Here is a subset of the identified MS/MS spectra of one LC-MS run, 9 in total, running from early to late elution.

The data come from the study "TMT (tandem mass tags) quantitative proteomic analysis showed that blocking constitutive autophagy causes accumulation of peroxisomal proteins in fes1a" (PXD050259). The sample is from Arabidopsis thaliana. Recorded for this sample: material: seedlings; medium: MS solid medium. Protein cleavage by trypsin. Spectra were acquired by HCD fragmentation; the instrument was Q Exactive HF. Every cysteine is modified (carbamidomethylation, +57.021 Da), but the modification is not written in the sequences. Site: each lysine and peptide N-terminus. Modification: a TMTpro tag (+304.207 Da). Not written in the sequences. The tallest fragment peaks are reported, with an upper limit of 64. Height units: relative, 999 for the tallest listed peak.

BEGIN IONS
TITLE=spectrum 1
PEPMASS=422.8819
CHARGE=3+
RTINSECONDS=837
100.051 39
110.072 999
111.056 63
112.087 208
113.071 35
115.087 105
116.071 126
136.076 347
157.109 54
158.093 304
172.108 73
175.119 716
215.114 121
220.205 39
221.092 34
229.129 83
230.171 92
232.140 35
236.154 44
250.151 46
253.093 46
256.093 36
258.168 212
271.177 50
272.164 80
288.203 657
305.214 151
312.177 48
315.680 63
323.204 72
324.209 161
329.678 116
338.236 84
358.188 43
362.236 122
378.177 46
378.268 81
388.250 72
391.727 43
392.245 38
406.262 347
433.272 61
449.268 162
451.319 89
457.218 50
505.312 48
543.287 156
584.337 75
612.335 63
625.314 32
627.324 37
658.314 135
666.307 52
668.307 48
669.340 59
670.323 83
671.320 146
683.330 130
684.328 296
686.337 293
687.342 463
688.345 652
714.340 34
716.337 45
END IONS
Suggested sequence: THDGM(+15.99)DLR via the M+2 peak (99%)
Modified residues: oxidation on M5; Chemical formula: C45[13C]7H86N14[15N]2O18S; Explained intensity: 44%; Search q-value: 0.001; Observed mass: 1265.624 Da (M+2 peak)
Peak identities: immonium H 110.072, y1 175.119, y2 288.203, b1 406.262, y1-NH3 158.093, immonium R-NH3 112.087, y5-CH4SO 543.287, tag ion 305.214, y6-CH4SO 658.314, b3^2 329.678, a1 378.268, b2^2 272.164, y1-H2O 157.109, y2-NH3 271.177, b4^2 358.188

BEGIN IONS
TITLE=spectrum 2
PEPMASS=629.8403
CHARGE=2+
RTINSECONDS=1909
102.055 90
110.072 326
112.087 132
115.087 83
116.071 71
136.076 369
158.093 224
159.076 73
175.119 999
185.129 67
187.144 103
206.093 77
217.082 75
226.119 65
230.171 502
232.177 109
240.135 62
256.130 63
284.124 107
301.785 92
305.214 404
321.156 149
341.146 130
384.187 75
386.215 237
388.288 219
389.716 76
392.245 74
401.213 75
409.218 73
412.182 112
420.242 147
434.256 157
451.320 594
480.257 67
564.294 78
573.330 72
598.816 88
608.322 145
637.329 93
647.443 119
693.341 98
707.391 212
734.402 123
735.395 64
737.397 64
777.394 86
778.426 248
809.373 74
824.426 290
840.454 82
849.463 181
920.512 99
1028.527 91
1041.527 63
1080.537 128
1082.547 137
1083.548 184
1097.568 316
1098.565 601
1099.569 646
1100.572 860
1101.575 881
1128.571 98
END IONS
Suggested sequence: ESSVAAAYR via the M+1 peak (99%)
Modified residues: only the fixed ones; Chemical formula: C48[13C]7H89N13[15N]2O18; Explained intensity: 30%; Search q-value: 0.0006; Observed mass: 1257.666 Da (M+1 peak)
Peak identities: y1 175.119, tag ion 305.214, immonium Y 136.076, y8 824.426, b5 778.426, y1-NH3 158.093, b4 707.391, b6 849.463, b1 434.256, y2-NH3 321.156, b3 608.322, immonium R-NH3 112.087, immonium E 102.055, y3 409.218, y4 480.257, y7 737.397

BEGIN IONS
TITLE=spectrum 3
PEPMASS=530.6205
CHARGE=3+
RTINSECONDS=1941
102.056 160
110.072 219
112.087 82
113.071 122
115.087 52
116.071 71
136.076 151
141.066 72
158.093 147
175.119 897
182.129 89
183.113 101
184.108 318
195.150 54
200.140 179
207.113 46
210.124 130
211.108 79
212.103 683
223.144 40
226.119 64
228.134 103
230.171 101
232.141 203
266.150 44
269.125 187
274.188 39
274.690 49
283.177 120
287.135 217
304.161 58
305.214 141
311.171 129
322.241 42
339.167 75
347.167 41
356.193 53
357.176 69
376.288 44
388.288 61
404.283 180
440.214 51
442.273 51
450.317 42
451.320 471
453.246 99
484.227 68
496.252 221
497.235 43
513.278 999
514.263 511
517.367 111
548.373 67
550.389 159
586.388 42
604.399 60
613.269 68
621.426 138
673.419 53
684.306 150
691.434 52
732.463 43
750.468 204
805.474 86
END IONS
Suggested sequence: VLSSNVAEHDGR via the M+2 peak (99%)
Modified residues: only the fixed ones; Chemical formula: C60[13C]7H111N19[15N]2O23; Explained intensity: 30%; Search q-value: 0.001; Observed mass: 1588.840 Da (M+2 peak)
Peak identities: y1 175.119, immonium H 110.072, y2 232.141, b1 404.283, immonium E 102.056, y6 684.306, y1-NH3 158.093, tag ion 305.214, b2 517.367, b5 805.474, immonium R-NH3 112.087, y4 484.227, y5 613.269, b3 604.399, b4-H2O 673.419, b4 691.434, a1 376.288, b3-H2O 586.388, y3 347.167

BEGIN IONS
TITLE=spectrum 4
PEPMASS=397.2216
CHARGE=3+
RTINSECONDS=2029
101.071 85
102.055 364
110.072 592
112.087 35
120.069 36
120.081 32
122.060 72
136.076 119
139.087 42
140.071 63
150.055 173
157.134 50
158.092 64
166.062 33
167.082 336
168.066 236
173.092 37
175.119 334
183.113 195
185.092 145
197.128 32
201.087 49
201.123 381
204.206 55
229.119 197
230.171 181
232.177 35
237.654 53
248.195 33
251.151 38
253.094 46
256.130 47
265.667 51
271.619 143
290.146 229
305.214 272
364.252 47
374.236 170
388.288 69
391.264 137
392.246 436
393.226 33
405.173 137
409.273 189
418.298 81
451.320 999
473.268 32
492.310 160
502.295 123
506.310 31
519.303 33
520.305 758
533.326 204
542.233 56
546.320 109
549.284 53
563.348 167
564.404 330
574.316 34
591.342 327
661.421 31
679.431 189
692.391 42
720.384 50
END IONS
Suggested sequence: LDLHDDR via the M+2 peak (90%)
Modified residues: only the fixed ones; Chemical formula: C44[13C]7H83N13[15N]2O17; Explained intensity: 22%; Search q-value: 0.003; Observed mass: 1188.643 Da (M+2 peak)
Peak identities: immonium H 110.072, y1 175.119, tag ion 305.214, y2 290.146, b2 533.326, y4^2 271.619, y3 405.173, b1 418.298, y1-NH3 158.092, y4 542.233, immonium R-NH3 112.087

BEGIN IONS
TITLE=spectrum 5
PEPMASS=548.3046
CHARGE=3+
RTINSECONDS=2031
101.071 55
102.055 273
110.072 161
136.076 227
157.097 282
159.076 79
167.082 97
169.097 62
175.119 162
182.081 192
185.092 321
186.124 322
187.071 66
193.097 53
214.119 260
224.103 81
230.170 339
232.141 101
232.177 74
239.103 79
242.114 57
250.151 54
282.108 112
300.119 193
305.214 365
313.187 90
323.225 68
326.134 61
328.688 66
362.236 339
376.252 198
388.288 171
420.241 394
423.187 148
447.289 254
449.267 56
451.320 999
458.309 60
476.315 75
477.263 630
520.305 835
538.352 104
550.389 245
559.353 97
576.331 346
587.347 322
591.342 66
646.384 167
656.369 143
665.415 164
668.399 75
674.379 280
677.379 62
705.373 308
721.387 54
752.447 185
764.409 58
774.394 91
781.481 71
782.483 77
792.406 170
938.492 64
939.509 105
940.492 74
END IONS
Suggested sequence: AAEESPSDVK via the M+2 peak (99%)
Modified residues: only the fixed ones; Chemical formula: C58[13C]14H119N13[15N]4O25; Explained intensity: 34%; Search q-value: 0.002; Observed mass: 1641.892 Da (M+2 peak)
Peak identities: y1 451.320, tag ion 305.214, b3 576.331, b4 705.373, immonium E 102.055, b2 447.289, y2 550.389, b1 376.252, int PSD 300.119, y4 752.447, b5 792.406, y3 665.415, int PSD-H2O 282.108, b5-H2O 774.394, a4 677.379, a5 764.409

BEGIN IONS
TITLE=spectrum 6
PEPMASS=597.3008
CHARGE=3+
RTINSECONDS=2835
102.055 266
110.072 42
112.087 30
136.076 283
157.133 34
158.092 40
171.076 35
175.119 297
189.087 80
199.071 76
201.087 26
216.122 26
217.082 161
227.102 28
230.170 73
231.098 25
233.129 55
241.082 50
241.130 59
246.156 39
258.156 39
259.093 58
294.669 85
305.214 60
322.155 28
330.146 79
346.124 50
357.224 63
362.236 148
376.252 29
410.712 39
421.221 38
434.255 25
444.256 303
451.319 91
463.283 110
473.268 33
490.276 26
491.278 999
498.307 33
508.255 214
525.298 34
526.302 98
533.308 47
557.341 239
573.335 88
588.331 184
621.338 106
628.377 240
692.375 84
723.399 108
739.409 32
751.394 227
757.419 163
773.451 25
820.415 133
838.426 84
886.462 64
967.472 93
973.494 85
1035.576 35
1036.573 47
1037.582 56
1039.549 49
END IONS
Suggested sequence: GEPYSEEAISVM(+15.99)R via the M+2 peak (99%)
Modified residues: oxidation on M12; Chemical formula: C70[13C]7H123N17[15N]2O27S; Explained intensity: 81%; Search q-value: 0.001; Observed mass: 1788.881 Da (M+2 peak)
Peak identities: b2 491.278, y4-CH4SO 444.256, y1 175.119, immonium Y 136.076, immonium E 102.055, y6-CH4SO 628.377, y5-CH4SO 557.341, b4 751.394, y4 508.255, b3 588.331, y7-CH4SO 757.419, int SE 217.082, b1 362.236, b5-H2O 820.415, a2 463.283, a4 723.399, y5 621.338, b6 967.472, y9-CH4SO 973.494, b5 838.426, y6 692.375, int SE-CO 189.087, int SE-H2O 199.071, y8-CH4SO 886.462, y3-CH4SO 357.224, tag ion 305.214, int EE 259.093, int EE-H2O 241.082, int SEE 346.124, y1-NH3 158.092, y2-CH4SO 258.156, y3 421.221, b2-H2O 473.268, immonium R-NH3 112.087, y2 322.155, int EP 227.102, int EA 201.087, int EE-CO 231.098

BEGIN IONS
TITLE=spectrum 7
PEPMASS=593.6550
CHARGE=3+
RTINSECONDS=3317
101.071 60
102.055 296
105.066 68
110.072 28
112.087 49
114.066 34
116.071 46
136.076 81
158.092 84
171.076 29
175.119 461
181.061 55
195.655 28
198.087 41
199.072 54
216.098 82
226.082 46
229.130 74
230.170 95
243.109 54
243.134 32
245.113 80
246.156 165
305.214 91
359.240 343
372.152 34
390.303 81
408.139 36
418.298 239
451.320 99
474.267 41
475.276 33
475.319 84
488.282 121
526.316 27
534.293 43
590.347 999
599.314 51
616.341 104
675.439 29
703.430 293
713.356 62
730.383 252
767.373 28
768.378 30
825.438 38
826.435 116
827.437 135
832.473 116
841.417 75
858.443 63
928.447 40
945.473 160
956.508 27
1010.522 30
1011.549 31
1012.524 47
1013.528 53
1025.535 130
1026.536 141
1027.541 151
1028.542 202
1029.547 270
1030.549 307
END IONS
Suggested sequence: IGDLESQNQELAR via the M+2 peak (99%)
Modified residues: only the fixed ones; Chemical formula: C68[13C]7H126N20[15N]2O27; Explained intensity: 71%; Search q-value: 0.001; Observed mass: 1777.943 Da (M+2 peak)
Peak identities: b3 590.347, y1 175.119, y3 359.240, b7-H2O iso1 1030.549, immonium E 102.055, b4 703.430, b7-H2O 1029.547, y6 730.383, b1 418.298, y2 246.156, y8 945.473, y4 488.282, b5 832.473, y5 616.341, tag ion 305.214, y1-NH3 158.092, b2 475.319, int SQ 216.098, a1 390.303, y7-NH3 841.417, y2-NH3 229.130, y7 858.443, y6-NH3 713.356, immonium Q 101.071, int QN 243.109, y5-NH3 599.314, immonium R-NH3 112.087, int SQ-H2O 198.087, y8-NH3 928.447, int NQE 372.152, int LE 243.134, a4 675.439

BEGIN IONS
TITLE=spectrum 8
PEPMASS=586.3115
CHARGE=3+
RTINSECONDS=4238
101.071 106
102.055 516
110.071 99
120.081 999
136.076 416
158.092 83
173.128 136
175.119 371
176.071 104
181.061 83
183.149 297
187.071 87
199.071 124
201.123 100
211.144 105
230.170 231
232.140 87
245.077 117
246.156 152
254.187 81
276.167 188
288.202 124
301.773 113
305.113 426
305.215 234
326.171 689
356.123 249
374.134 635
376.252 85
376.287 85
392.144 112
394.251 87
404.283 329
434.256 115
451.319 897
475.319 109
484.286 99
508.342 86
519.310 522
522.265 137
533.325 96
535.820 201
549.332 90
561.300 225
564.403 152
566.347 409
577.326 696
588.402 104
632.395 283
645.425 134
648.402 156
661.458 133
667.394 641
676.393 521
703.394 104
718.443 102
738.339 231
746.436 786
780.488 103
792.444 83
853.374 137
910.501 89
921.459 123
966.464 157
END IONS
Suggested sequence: ASNVLLDSEFEAR via the M+2 peak (90%)
Modified residues: only the fixed ones; Chemical formula: C70[13C]7H124N18[15N]2O26; Explained intensity: 30%; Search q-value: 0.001; Observed mass: 1755.913 Da (M+2 peak)
Peak identities: immonium F 120.081, b3 577.326, b4 676.393, immonium E 102.055, y1 175.119, tag ion 305.215, y6 738.339, y8 966.464, a4 648.402, y2 246.156, y4 522.265, y7 853.374, a3 549.332, b1 376.252, y1-NH3 158.092

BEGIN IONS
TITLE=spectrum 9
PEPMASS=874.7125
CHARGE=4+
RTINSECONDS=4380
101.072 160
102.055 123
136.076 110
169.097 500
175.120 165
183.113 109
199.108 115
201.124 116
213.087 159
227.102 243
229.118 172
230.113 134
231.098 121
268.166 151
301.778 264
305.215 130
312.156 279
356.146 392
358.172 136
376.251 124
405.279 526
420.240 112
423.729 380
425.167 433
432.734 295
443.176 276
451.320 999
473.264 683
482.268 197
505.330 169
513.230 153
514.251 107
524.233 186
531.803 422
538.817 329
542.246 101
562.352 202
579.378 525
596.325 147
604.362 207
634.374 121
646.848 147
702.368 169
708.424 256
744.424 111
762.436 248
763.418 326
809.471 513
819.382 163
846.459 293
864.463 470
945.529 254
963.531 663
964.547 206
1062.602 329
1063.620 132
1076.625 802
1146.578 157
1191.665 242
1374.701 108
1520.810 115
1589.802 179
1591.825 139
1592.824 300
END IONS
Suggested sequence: TVEETVVETEVTQQPEESVPAVTEQK via the M+1 peak (95%)
Modified residues: only the fixed ones; Chemical formula: C138[13C]14H250N32[15N]4O56; Explained intensity: 47%; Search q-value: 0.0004; From protein: Cytosolic calcium-binding protein 2 (CCaP2, O65370); Taxon: Arabidopsis thaliana; Observed mass: 3494.821 Da (M+1 peak)
Peak identities: y1 451.320, y7 1076.625, b6 963.531, y2 579.378, y4 809.471, b5 864.463, int PEE 356.146, y7^2 538.817, b7 1062.602, b4 763.418, b5-H2O 846.459, int PEES 443.176, y3 708.424, b6-H2O 945.529, y2-NH3 562.352, b2 505.330, immonium Q 101.072, int VPA 268.166, int TQQ 358.172, tag ion 305.215, immonium E 102.055, b3 634.374, b11 1520.810, int PEESV 542.246